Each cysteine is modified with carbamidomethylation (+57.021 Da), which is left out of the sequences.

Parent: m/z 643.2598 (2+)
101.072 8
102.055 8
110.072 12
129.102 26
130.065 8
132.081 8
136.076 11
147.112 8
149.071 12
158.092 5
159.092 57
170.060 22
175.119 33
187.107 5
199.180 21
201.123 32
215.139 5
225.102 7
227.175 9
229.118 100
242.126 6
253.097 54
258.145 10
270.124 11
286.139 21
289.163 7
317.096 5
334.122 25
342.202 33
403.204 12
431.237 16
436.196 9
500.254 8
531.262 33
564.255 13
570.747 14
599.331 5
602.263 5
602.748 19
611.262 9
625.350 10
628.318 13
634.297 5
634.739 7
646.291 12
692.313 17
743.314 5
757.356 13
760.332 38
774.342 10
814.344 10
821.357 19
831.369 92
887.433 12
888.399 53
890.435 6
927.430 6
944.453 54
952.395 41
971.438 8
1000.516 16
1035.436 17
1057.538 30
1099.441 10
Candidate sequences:
  WM[Oxidation]MEQQM[Oxidation]NR: very strong, 99%
Modifications: oxidation on M2 and oxidation on M7 | Molecular formula: C51H80N16O17S3 | Calculated monoisotopic mass: 1284.5049 Da | Precursor error: +0.1 ppm | Neutral mass: 1284.505 Da | Stretches of unproven order: none
Annotated peaks: 101.072 imm(Q); 102.055 imm(E); 158.092 y1-NH3; 159.092 imm(W); 175.119 y1; 270.124 b2-CH4SO; 289.163 y2; 334.122 b2; 436.196 y3; 500.254 y4-CH4SO; 564.255 y4; 611.262 prec-CH4SO^2; 628.318 y5-CH4SO; 692.313 y5; 757.356 y6-CH4SO; 821.357 y6; 888.399 y7-CH4SO; 952.395 y7; 1035.436 y8-CH4SO; 1099.441 y8

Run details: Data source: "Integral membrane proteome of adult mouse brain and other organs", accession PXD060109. Sample source (organism): Mus musculus. Sample details: genotype: wild type; material: lung; extract: integral membrane fraction (carbonate-extracted); time: adult. The protein sample was treated with trypsin for digestion.